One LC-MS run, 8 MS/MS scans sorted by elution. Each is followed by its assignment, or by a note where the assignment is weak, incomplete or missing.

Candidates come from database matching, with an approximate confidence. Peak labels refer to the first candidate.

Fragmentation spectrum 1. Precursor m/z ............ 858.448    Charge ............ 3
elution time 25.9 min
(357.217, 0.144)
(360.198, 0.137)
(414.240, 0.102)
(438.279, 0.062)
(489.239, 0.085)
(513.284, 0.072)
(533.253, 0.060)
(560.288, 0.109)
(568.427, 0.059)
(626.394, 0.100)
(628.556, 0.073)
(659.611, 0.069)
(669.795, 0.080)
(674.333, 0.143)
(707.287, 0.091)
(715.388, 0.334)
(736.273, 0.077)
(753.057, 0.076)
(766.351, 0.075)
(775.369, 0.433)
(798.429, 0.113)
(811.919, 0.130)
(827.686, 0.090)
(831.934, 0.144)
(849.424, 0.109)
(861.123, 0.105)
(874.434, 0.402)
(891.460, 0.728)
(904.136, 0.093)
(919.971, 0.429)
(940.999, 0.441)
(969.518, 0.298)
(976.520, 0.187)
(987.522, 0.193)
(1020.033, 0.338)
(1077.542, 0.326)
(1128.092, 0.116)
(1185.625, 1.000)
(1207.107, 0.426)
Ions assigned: y3 = 360.198 | y4 = 489.239 | y5 = 560.288 | y6 = 674.333 | y7 = 775.369 | y8 = 874.434 | b19-NH3++ = 891.460 | y9-H2O = 969.518 | y9 = 987.522 | y11 = 1185.625
Best hit: LGTTNSAVAAMEGGKPTIVTNAEGQR
ID confidence: high, 90%
PTMs: none
Peptide ends: one end was not made by the enzyme

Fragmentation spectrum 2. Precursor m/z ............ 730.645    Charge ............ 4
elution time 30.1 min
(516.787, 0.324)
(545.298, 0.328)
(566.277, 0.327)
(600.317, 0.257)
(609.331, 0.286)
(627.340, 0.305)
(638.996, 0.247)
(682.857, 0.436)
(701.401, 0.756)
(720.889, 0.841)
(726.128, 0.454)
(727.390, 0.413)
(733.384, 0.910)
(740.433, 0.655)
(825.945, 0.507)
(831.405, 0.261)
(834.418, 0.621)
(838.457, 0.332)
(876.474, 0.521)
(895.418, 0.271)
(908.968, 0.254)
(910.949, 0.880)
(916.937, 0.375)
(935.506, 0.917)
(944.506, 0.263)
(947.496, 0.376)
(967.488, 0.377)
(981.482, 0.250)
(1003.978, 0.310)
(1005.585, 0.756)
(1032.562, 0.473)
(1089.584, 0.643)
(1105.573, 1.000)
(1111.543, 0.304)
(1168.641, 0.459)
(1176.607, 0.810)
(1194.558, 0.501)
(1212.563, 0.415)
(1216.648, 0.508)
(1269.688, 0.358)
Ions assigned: y9++ = 516.787 | y10++ = 545.298 | y11-H2O++ = 600.317 | y11++ = 609.331 | b5 = 627.340 | y16+++ = 638.996 | y12++ = 682.857 | y6 = 701.401 | p-H2O++++ = 726.128 | y19+++ = 727.390 | y13++ = 733.384 | b6 = 740.433 | y14++ = 825.945 | y7 = 838.457 | y15++ = 876.474 | y8 = 935.506 | b16++ = 944.506 | b9 = 1005.585 | y9 = 1032.562 | y10 = 1089.584 | b10 = 1168.641 | y21-NH3++ = 1216.648 | b11 = 1269.688
Best hit: LEDLRIPPAYTK(cam)TFQGPPHGIQVER
ID confidence: high, 90%
PTMs: carbamidomethylation on K12

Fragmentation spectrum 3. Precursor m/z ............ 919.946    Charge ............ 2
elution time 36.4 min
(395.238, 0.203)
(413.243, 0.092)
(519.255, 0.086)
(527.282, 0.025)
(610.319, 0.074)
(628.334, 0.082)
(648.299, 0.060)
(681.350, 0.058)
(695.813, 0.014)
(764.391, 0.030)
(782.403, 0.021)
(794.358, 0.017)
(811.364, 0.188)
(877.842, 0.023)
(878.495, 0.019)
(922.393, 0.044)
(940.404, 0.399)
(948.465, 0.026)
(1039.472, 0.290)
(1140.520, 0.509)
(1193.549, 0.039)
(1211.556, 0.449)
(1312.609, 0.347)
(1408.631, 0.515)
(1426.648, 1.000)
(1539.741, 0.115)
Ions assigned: b4 = 413.243 | y4 = 519.255 | b5 = 527.282 | b6-H2O = 610.319 | b6 = 628.334 | y5 = 648.299 | b8-H2O = 782.403 | y6 = 811.364 | y7-H2O = 922.393 | y7 = 940.404 | y8 = 1039.472 | y9 = 1140.520 | y10-H2O = 1193.549 | y10 = 1211.556 | y11 = 1312.609 | y12-H2O = 1408.631 | y12 = 1426.648 | y13 = 1539.741
Best hit: (fo)-GITINTATVEYETENR
ID confidence: low, 55%
Next best: GIT(fo)INTATVEYETENR, very low, 30%; none of these, very low, 15%
The peaks do not settle the modification site.

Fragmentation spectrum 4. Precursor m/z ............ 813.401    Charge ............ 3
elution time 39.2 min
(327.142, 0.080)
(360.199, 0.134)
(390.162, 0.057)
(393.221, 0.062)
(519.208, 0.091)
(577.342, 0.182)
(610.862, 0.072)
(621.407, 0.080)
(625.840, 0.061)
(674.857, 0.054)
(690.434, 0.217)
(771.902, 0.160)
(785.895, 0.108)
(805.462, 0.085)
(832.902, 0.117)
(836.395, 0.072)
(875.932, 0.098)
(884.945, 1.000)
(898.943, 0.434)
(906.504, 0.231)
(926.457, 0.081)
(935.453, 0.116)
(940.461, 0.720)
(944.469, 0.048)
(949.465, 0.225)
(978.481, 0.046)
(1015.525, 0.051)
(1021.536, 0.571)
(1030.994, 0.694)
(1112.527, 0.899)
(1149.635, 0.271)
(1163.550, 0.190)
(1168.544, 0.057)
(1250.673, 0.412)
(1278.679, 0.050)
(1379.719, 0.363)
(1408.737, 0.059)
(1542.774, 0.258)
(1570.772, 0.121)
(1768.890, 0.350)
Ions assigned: y3 = 393.221 | YT(fo)PE internal = 519.208 | y5 = 577.342 | y11++ = 625.840 | y6 = 690.434 | y13++ = 771.902 | y7 = 805.462 | y15-H2O++ = 875.932 | y15++ = 884.945 | y8 = 906.504 | y16-H2O++ = 940.461 | y16++ = 949.465 | y9 = 1021.536 | y17++ = 1030.994 | y18++ = 1112.527 | y10 = 1149.635 | y11 = 1250.673 | y12 = 1379.719 | y13 = 1542.774 | y15 = 1768.890
Best hit: LTYYT(fo)PEYETKDTDILAAFR
ID confidence: high, 90%
PTMs: formylation on T5

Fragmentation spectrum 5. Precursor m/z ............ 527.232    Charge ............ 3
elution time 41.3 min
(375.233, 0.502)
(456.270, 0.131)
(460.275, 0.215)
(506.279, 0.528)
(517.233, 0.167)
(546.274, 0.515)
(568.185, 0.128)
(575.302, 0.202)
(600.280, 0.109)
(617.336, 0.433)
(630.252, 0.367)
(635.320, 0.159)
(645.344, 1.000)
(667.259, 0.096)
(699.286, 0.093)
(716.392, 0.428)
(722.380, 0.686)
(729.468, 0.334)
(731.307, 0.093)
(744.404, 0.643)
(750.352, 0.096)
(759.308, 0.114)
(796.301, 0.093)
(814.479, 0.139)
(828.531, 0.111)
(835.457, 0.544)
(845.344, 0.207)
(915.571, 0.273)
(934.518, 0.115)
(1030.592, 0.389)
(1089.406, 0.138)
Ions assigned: y3 = 375.233 | y4 = 506.279 | b5 = 630.252 | y5 = 635.320 | a6 = 731.307 | y6 = 750.352 | b6 = 759.308 | y9 = 1089.406
Best hit: MFVLDEADEMLSR + an aluminium ion in place of three protons (+23.958 Da) (site open)
ID confidence: high, 90%

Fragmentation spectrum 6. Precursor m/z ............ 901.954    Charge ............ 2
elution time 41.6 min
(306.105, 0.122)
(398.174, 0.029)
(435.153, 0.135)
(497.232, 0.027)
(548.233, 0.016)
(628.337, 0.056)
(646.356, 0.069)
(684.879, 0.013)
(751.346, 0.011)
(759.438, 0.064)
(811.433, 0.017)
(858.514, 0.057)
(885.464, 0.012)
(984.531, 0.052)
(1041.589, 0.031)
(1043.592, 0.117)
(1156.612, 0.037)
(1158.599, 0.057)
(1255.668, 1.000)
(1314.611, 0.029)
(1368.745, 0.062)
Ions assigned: b2 = 306.105 | b3 = 435.153 | b4 = 548.233 | y12++ = 628.337 | y6 = 646.356 | y13++ = 684.879 | y7 = 759.438 | y8 = 858.514 | y10 = 1043.592 | y11 = 1158.599 | y12 = 1255.668 | y13 = 1368.745
Best hit: (fo)-NYELPDGQVITIGAER
ID confidence: high, 85%
Next best: none of these, very low, 15%
PTMs: formylation on the N-terminus

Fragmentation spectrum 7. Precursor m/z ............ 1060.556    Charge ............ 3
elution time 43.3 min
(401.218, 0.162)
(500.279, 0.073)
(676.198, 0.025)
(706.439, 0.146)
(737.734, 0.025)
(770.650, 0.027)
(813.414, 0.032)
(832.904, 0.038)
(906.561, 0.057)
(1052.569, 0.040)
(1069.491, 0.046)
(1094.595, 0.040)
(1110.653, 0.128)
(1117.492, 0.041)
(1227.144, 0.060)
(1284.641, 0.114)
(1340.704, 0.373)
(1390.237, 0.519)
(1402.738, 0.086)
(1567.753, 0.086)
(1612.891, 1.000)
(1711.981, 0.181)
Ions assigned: b5 = 500.279 | y6 = 706.439 | b17++ = 832.904 | y8 = 906.561 | y10 = 1110.653 | y25++ = 1340.704 | y26++ = 1390.237 | y12 = 1402.738 | b16 = 1567.753 | y14 = 1612.891 | y15 = 1711.981
Best hit: T(fo)TGIVLDSGDGVSHTVPIYEGFSLPHAILR
ID confidence: very low, 10%
Next best: TT(fo)GIVLDSGDGVSHTVPIYEGFSLPHAILR, very low, 10%; (fo)-TTGIVLDSGDGVSHTVPIYEGFSLPHAILR, very low, 10%; none of these, moderate, 70%
The peaks do not settle the modification site.

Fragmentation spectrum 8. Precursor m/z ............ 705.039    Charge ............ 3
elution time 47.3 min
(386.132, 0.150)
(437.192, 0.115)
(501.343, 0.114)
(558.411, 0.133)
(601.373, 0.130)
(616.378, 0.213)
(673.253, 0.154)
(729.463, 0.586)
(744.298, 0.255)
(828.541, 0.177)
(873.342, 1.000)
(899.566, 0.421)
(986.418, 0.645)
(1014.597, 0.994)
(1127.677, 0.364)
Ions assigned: y4 = 501.343 | y5 = 616.378 | b6 = 673.253 | y6 = 729.463 | b7 = 744.298 | y7 = 828.541 | b8 = 873.342 | y8 = 899.566 | b9 = 986.418 | y9 = 1014.597 | y10 = 1127.677
Best hit: (fo)-GHYTEGAELIDAVLDVVRK
ID confidence: moderate, 70%
Next best: GHYT(fo)EGAELIDAVLDVVRK, very low, 10%; none of these, very low, 20%
The peaks do not settle the modification site.

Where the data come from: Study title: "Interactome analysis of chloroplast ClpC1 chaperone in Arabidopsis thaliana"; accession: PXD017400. Derived from Arabidopsis thaliana. Sample conditions: material: rosette leaf, StrepTactin affinity eluate. Digestion was done with trypsin. Instrument = Q Exactive.